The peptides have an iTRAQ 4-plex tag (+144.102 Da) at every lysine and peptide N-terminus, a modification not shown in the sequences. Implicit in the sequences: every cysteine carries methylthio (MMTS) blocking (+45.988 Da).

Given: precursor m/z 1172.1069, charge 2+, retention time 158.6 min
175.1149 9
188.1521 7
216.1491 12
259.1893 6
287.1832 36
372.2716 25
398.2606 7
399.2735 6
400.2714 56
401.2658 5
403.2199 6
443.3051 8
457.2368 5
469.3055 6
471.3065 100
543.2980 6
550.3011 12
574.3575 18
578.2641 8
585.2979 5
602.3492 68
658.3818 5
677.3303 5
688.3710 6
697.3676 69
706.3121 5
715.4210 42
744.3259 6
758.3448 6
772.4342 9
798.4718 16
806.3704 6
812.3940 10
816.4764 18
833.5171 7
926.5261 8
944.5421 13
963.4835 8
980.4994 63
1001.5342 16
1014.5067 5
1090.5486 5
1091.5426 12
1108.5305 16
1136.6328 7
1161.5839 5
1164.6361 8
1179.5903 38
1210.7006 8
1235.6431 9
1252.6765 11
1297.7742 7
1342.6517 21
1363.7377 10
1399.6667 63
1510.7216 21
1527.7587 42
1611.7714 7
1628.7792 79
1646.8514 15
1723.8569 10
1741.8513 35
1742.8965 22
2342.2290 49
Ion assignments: y4 = 550.3011, y5 +F = 697.3676, y6 +D = 812.3940, y8 +PA = 980.4994, y9 +Q = 1108.5305, y10 +A = 1179.5903, y11 +Y = 1342.6517, y12 +G = 1399.6667, y13 +Q = 1527.7587, y14 +T = 1628.7792, y15 +L = 1741.8513, b1 +A = 216.1491, b2 +A = 287.1832, b3 +L = 400.2714, b4 +A = 471.3065, b5 +M = 602.3492, b6 +L = 715.4210, b7 +T = 816.4764, b8 +Q = 944.5421, b10 +GY = 1164.6361, b11 +A = 1235.6431, b12 +Q = 1363.7377, b15 +PAD = 1646.8514, y9-18 = 1090.5486, y9-17 = 1091.5426, y10-18 = 1161.5839, y13-17 = 1510.7216, y14-17 = 1611.7714, y14-17(2+) = 806.3704, y15-18 = 1723.8569, y17-18(2+) = 963.4835, b7-18 = 798.4718, b8-18 = 926.5261, a1 = 188.1521, a2 = 259.1893, a3 = 372.2716, a5 = 574.3575, a10 = 1136.6328, internal PADFF = 578.2641, internal PADFFV = 677.3303
Best candidate: AALAMLTQGYAQPADFFVER
Match confidence: 0.99
Runners-up: none
Mods: only the fixed ones | Calculated monoisotopic mass: 2342.1851 Da | Mass error: +6.0 ppm | Matched intensity: 82% | Backbone bonds with an ion: 15 of 19 | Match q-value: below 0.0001 | Protein: Phosphoenolpyruvate synthase (DN052_00360, A0A2W1KGQ2) | Location: 544-563 | Observed mass: 2342.199 Da | Order not fixed by the main ion series: P13-A14, F17-R20

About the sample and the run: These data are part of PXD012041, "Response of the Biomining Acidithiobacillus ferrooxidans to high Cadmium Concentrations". Sample origin: Acidithiobacillus ferrooxidans ATCC 53993. The study asks how the biomining acidophile Acidithiobacillus ferrooxidans ATCC 53993 copes with high cadmium concentrations. Cells grown without cadmium, cells adapted to 100 mM CdSO4 and cells given a 60 min shock in 75 mM CdSO4 were compared by iTRAQ 4-plex quantitative proteomics. The three labelled samples were pooled into one mix, which was injected three times as technical replicates. Enzymatic digestion was performed using trypsin. Instrument = TripleTOF 5600.